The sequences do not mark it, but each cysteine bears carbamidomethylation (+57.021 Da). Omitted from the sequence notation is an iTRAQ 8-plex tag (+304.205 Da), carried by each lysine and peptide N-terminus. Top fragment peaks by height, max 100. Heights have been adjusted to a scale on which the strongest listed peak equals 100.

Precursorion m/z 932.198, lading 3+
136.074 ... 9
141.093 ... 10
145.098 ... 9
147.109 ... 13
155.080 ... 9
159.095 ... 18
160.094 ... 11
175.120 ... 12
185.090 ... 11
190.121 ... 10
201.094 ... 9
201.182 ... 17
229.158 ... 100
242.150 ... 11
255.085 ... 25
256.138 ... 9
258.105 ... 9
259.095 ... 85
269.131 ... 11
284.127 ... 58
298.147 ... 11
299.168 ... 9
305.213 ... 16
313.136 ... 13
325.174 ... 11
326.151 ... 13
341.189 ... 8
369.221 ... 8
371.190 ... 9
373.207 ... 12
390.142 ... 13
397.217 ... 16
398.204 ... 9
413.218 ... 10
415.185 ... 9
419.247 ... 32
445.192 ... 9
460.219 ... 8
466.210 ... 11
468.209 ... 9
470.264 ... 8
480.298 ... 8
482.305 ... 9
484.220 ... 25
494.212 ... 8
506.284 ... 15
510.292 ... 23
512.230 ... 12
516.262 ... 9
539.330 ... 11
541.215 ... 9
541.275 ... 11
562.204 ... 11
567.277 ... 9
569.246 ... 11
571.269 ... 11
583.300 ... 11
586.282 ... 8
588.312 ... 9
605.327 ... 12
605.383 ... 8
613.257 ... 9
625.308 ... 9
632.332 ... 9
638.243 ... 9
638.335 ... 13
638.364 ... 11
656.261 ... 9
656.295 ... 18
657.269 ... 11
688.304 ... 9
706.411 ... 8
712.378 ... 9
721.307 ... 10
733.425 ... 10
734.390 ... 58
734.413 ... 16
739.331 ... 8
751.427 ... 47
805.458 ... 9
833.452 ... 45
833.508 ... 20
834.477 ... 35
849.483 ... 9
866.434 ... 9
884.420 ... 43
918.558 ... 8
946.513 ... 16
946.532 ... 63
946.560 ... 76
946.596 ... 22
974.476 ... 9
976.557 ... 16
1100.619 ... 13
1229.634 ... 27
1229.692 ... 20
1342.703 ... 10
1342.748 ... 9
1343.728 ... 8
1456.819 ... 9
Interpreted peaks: 229.158 -> y2 +PL, 373.207 -> y4 +GS, 884.420 -> y10, 506.284 -> b2 +NS, 734.390 -> b4 +VE, 833.452 -> b5 +V, 946.560 -> b6 +L, 1100.619 -> b8 +PG, 1229.692 -> b9 +E, 1342.748 -> b10 +I, 541.275 -> y5-H2O, 918.558 -> a6, 510.292 -> int. PGEIL, 305.213 -> whole tag
Candidate: NSVEVLPGEILQILTPGGGGWGSPL
Match confidence: fairly confident
Monoisotopic mass: 2793.5219 Da | Bond coverage: 10 of 24 | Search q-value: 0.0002 | Neutral mass: 2793.572 Da

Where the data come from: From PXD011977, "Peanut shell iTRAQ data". The sample was sourced from Arachis hypogaea. Sample conditions: run type: fraction series; material: shell; extract: high-pH reversed-phase peptide fraction; itraq channels: mixed treatment conditions. Enzyme used for proteolysis: trypsin. What were the spectra measured on? TripleTOF 5600.